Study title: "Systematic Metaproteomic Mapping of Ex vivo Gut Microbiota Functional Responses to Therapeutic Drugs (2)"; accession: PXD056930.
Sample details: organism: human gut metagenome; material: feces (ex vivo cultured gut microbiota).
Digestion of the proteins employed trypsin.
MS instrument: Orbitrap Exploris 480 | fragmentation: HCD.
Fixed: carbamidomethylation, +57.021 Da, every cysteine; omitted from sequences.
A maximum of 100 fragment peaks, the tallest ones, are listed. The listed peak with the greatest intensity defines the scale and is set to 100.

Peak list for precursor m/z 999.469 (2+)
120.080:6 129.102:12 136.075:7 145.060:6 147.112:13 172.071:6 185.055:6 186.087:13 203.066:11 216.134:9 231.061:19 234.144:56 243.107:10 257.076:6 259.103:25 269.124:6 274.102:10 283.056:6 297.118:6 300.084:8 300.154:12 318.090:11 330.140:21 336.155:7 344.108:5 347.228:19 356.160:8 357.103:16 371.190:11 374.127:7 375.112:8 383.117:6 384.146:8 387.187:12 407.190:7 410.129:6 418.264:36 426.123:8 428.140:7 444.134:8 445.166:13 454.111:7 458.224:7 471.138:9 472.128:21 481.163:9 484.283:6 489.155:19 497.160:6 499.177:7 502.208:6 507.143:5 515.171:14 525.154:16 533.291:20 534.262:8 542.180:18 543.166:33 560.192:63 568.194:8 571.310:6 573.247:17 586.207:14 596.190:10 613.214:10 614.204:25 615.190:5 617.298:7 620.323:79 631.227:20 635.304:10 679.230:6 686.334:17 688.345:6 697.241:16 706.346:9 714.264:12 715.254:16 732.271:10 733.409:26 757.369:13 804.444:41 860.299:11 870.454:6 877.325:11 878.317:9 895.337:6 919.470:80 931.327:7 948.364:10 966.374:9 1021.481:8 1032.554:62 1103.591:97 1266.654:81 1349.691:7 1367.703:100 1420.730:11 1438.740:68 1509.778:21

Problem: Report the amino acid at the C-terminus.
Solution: K = lysine.

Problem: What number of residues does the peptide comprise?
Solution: The peptide is 20 residues long.

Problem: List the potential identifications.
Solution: DDSGNAATYAIDAISDAISK
Assignment confidence: confident, 99%

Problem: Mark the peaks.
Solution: 147.112 y_1, 234.144 y_2, 347.228 y_3, 418.264 y_4, 533.291 y_5, 620.323 y_6, 733.409 y_7, 804.444 y_8, 919.470 y_9, 1032.554 y_10, 1103.591 y_11, 1266.654 y_12, 1367.703 y_13, 1438.740 y_14, 1509.778 y_15, 231.061 b_2, 318.090 b_3, 375.112 b_4, 489.155 b_5, 560.192 b_6, 631.227 b_7, 732.271 b_8, 895.337 b_9, 966.374 b_10, 129.102 y_1-H2O, 216.134 y_2-H2O, 1349.691 y_13-H2O, 1420.730 y_14-H2O, 300.084 b_3-H2O, 357.103 b_4-H2O, 472.128 b_5-NH3, 542.180 b_6-H2O, 543.166 b_6-NH3, 613.214 b_7-H2O, 614.204 b_7-NH3, 714.264 b_8-H2O, 715.254 b_8-NH3, 877.325 b_9-H2O, 878.317 b_9-NH3, 948.364 b_10-H2O, 203.066 a_2, 145.060 internal-SG, 172.071 internal-GN, 186.087 internal-NA, 243.107 internal-GNA, 259.103 internal-SGN, 274.102 internal-SDA, 300.154 internal-AID, 330.140 internal-SGNA, 336.155 internal-ATY, 371.190 internal-AIDA, 374.127 internal-DSGN, 387.187 internal-DAIS, 407.190 internal-AATY, 136.075 imm Y

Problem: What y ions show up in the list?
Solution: y1, y2, y3, y4, y5, y6, y7, y8, y9, y10, y11, y12, y13, y14 and y15.

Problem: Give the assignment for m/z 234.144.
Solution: Identity of m/z 234.144: y_2 - the last 2 residues (SK), charge 1+.